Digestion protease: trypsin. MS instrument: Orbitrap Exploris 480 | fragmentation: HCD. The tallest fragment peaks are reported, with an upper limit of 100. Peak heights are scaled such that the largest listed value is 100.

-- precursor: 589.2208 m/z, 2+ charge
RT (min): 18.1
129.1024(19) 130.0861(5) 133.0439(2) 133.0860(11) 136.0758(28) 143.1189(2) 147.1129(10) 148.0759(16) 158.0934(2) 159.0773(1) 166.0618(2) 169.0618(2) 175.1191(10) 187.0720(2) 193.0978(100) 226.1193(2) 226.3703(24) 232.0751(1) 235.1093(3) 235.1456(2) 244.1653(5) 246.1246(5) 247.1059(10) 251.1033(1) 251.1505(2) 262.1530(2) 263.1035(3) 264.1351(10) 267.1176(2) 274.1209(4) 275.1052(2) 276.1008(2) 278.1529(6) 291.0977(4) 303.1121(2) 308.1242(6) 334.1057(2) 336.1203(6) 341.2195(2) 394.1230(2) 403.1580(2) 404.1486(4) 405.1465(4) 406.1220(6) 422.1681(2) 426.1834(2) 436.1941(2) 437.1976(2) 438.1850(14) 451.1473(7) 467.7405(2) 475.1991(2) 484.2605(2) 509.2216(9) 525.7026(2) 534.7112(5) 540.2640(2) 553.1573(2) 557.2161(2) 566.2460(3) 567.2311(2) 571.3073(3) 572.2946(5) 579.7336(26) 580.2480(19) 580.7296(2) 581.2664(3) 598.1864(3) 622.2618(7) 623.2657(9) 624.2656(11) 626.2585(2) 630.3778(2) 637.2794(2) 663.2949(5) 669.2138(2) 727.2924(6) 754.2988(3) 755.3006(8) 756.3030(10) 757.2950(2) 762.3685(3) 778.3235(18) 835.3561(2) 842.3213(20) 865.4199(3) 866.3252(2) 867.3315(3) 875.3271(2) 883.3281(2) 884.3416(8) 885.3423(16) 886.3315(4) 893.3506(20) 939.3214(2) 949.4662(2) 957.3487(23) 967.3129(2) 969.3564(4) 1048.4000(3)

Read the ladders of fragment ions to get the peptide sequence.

With a charge of 2+, the precursor at m/z 589.2208 amounts to 1176.427 Da as a neutral molecule.

y series read C-terminus first; origin at water plus a proton (19.018):
y1 147.1129: +128.0951 = K
y2 278.1529: +131.0400 = M
y3 438.1850: +160.0321 = C(+57.02)
y4 509.2216: +71.0366 = A
y6 727.2924: +218.0708 = a gap (could be A + M(+15.99), or M + S, in either order)
y7 842.3213: +115.0289 = D
y8 957.3487: +115.0274 = D
Last y ion to MH+: 220.09 = Y with the terminal +57.02

b ladder (N-terminus first), start = proton (1.007):
b ion 336.1203: +335.1130 = a stretch that the mass alone does not identify
b ion 451.1473: +115.0270 = D
b ion 598.1864: +147.0391 = M(+15.99)
b ion 669.2138: +71.0274 = A

The peptide comes out as (+57.02)-YDDM(+15.99)AAC(+57.02)MK, calculated mass 1176.425 Da.

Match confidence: probable, 85%
Marked peaks: {"129.1024": "y1-H2O", "130.0861": "y1-NH3", "133.0439": "imm(C(cam))", "136.0758": "imm(Y)", "147.1129": "y1", "193.0978": "a1", "278.1529": "y2", "303.1121": "internal AAC(+57.02)", "308.1242": "a2", "334.1057": "internal DM(+15.99)A", "336.1203": "b2", "405.1465": "internal DM(+15.99)AA", "438.1850": "y3", "451.1473": "b3", "509.2216": "y4", "598.1864": "b4", "663.2949": "y6-CH4SO", "669.2138": "b5", "727.2924": "y6", "778.3235": "y7-CH4SO", "842.3213": "y7", "893.3506": "y8-CH4SO", "957.3487": "y8"}